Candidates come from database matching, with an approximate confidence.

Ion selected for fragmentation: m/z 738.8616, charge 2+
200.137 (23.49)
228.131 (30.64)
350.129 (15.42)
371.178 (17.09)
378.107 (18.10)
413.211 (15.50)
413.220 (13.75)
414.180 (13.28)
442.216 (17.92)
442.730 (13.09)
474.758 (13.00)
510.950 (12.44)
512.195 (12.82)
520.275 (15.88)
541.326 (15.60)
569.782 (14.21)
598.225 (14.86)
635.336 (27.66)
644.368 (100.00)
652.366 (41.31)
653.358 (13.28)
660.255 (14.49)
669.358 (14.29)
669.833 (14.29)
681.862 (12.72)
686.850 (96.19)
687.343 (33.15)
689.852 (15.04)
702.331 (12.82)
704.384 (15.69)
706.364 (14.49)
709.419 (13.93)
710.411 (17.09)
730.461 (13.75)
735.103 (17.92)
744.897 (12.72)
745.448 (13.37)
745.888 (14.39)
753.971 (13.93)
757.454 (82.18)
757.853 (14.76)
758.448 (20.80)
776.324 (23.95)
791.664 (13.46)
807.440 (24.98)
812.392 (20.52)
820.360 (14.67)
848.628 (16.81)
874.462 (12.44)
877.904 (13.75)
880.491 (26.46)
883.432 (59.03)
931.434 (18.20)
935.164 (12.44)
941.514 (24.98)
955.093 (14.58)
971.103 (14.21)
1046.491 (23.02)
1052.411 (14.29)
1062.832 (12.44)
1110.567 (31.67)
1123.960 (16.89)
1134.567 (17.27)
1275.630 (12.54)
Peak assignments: 598.225 (y5+) | 228.131 (b2+) | 652.366 (b6+) | 1110.567 (b10+) | 350.129 (y3-NH3+) | 635.336 (b6-NH3+) | 200.137 (a2+)
Putative peptide: NLPLVDNIC(cam)AYAN
Estimated probability: 50%
Close rivals: none

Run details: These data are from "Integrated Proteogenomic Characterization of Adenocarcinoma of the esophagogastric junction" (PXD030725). Source species: Homo sapiens. Conditions of this sample: material: esophagogastric junction tissue. Cleavage enzyme: trypsin. The instrument was autoflex.